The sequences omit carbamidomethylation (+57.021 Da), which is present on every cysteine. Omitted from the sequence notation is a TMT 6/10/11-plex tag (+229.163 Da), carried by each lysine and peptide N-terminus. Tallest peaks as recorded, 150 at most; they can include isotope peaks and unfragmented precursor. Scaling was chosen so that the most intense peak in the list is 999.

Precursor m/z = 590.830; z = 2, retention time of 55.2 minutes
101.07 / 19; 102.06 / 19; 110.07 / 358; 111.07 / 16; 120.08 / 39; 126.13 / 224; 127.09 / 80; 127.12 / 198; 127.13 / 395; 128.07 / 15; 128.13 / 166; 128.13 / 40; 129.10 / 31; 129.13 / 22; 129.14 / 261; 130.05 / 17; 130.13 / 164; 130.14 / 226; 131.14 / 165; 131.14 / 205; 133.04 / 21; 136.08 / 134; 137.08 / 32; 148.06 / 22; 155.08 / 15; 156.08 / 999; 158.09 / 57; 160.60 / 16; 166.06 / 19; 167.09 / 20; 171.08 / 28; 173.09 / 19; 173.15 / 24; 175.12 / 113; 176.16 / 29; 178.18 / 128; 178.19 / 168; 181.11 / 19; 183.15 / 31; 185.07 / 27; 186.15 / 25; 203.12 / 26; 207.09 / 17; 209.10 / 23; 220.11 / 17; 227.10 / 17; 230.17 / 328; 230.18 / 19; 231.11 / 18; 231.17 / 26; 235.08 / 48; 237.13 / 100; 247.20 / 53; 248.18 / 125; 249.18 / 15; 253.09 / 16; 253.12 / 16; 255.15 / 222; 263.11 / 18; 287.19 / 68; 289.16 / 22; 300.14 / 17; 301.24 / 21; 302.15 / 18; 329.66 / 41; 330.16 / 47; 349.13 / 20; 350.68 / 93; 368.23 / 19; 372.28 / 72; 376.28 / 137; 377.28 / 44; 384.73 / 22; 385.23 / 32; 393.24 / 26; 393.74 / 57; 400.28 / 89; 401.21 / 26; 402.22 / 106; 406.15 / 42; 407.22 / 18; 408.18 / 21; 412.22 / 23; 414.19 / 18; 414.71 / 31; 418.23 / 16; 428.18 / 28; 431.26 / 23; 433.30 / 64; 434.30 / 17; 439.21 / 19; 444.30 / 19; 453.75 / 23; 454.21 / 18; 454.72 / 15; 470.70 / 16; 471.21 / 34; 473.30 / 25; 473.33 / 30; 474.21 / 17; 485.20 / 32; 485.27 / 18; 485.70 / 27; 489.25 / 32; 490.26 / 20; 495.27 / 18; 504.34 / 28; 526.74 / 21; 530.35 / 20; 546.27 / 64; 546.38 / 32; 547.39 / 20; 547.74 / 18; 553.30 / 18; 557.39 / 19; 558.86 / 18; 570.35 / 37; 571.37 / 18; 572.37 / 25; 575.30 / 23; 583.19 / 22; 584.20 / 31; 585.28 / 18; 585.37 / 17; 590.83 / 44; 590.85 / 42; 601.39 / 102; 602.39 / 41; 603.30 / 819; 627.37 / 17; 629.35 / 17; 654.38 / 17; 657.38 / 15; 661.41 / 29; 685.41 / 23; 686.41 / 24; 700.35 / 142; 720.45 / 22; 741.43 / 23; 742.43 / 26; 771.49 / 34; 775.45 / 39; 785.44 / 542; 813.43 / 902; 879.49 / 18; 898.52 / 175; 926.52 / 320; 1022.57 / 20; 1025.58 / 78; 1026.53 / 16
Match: GDSGGPLIVH
Match probability: 99%
Alternatives: none in contention
Modifications: only the fixed ones | Matched intensity: 66% | Bond coverage: 9 of 9 | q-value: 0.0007 | Source protein: Complement factor B (CFB, P00751) | Observed mass: 1179.645 Da | Residues the ladder does not order: none
Annotated peaks: 110.07 [imm H], 111.07 [imm H iso1], 126.13 [reporter ion], 127.09 [internal GP-CO], 127.12 [reporter ion], 127.13 [reporter ion], 128.13 [reporter ion], 128.13 [reporter ion], 129.13 [reporter ion], 129.14 [reporter ion], 130.13 [reporter ion], 130.14 [reporter ion], 131.14 [reporter ion], 131.14 [reporter ion], 155.08 [internal GP], 156.08 [y1], 230.17 [cleaved tag], 231.17 [cleaved tag iso1], 237.13 [y2-H2O], 255.15 [y2], 287.19 [b1], 368.23 [y3], 402.22 [b2], 489.25 [b3], 546.27 [b4], 575.30 [a5], 585.28 [b5-H2O], 603.30 [b5], 700.35 [b6], 785.44 [a7], 813.43 [b7], 898.52 [a8], 926.52 [b8], 1025.58 [b9]

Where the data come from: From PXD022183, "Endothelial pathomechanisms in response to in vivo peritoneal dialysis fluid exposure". The sample analysed here came from Homo sapiens. Digestion protease: trypsin. The measurements used Q Exactive as the mass spectrometer and HCD for fragmentation.